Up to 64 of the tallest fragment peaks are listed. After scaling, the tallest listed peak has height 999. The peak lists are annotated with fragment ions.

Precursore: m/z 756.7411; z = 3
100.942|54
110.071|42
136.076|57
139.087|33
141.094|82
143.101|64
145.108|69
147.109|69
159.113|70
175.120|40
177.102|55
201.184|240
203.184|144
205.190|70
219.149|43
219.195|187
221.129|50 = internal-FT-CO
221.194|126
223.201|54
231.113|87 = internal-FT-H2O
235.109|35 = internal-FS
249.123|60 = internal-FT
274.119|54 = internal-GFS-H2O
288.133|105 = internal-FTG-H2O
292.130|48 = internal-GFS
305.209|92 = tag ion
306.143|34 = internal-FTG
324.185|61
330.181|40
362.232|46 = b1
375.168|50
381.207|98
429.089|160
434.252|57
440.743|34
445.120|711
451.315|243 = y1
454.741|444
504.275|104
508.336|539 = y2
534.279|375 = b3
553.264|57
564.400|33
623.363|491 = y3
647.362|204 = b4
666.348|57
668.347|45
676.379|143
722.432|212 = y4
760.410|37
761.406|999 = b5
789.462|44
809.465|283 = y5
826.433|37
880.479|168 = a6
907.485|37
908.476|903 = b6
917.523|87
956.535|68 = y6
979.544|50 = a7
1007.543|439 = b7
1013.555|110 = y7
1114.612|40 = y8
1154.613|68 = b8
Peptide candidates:
1) (+304.21)-GGDINFVFTGFSVN(+0.98)GK(+304.21) - 99%
Modifications: an iTRAQ 8-plex tag on the N-terminus, deamidation on N14 and an iTRAQ 8-plex tag on K16
Explained intensity: 60%
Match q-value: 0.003
Protein: Nodal modulator 1 (Nomo1, D3ZSA9)
Stretches of unproven order: G2-D3

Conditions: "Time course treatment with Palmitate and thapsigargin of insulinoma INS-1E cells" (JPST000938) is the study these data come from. The origin of the sample is Rattus rattus. The sample: material: INS-1E insulinoma cells; strain: INS-1E. The proteins underwent trypsin digestion. Acquisition details: instrument LTQ Orbitrap Velos, fragmentation HCD.